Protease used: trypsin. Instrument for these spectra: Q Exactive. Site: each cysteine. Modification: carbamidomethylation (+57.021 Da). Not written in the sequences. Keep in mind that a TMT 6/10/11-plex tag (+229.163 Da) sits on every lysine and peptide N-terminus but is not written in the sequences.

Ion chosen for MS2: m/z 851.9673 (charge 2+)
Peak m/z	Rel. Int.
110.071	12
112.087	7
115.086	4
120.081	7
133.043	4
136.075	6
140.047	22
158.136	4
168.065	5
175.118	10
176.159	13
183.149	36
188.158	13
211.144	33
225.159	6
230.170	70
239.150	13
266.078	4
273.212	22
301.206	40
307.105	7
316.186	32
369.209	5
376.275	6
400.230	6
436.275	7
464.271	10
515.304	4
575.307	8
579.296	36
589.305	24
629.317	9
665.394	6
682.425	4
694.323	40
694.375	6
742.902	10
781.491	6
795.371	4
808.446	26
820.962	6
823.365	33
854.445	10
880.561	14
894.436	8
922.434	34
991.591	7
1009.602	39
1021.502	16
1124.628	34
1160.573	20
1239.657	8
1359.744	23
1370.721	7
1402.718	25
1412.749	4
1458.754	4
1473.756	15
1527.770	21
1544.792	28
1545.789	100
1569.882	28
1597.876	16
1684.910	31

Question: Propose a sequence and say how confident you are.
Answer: AYDDEVVRPLPIS, very strong, 99%

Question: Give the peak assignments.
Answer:
* 230.170 = tag ion
* 694.323 = b4
* 301.206 = b1
* 1009.602 = y9
* 579.296 = b3
* 183.149 = int. PL-CO
* 1124.628 = y10
* 922.434 = b6
* 211.144 = int. PL
* 823.365 = b5
* 316.186 = y3
* 1569.882 = a12
* 1402.718 = y12
* 589.305 = b8++
* 273.212 = a1
* 1160.573 = b8-NH3
* 1021.502 = b7
* 1597.876 = b12
* 880.561 = y8
* 742.902 = b11++
* 464.271 = b2
* 629.317 = b9-NH3++
* 1239.657 = y11
* 894.436 = a6
* 436.275 = a2
* 991.591 = y9-H2O
* 1370.721 = b10-NH3
* 112.087 = imm. R-NH3
* 136.075 = imm. Y
* 665.394 = y6-NH3
* 781.491 = y7
* 694.375 = b10++
* 682.425 = y6
* 795.371 = a5

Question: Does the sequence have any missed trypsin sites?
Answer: The peptide contains none.

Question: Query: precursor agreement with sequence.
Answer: The m/z should be 851.9643 in theory, so the error is +3.5 ppm.